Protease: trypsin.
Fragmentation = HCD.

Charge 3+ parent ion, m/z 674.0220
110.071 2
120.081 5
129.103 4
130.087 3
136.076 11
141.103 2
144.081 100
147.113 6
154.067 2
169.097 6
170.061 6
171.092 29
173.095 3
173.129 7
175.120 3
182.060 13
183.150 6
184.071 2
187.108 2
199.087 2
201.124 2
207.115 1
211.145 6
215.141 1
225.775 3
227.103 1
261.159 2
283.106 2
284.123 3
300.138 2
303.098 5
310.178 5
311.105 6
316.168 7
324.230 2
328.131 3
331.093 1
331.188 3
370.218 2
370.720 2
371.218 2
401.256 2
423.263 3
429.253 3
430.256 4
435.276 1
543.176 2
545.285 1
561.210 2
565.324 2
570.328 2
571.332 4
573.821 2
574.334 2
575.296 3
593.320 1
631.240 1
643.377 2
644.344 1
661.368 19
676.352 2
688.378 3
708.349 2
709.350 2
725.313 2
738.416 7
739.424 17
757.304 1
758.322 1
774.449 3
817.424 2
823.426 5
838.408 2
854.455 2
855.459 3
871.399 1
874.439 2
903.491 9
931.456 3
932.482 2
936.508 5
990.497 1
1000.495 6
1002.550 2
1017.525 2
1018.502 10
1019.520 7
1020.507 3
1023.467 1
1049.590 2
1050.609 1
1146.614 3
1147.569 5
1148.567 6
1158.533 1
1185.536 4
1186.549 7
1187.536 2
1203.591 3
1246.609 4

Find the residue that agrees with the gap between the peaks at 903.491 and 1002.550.
For a gap of 99.059, the match is valine (V), with residue mass 99.068.

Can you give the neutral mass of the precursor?
Take the m/z, subtract 1.00728, multiply what remains by 3, and you get 2019.044 Da.

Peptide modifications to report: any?
No, there is none to report.

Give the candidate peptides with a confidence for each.
1. RPSSFLEGGSVEIPEFLR | 99%

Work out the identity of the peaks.
120.081 immonium F; 175.120 y1; 331.188 y5^2; 435.276 y3; 573.821 y10^2; 575.296 b5; 593.320 y11-18^2; 644.344 y5-17; 661.368 y5; 688.378 b6; 774.449 y6; 817.424 b7; 874.439 b8; 903.491 y7; 931.456 b9; 932.482 y17^2; 990.497 a10; 1000.495 b10-18; 1002.550 y8; 1018.502 b10; 1146.614 y10; 1246.609 b12

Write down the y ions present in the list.
y1, y3, y5, y6, y7, y8, y10 and y17.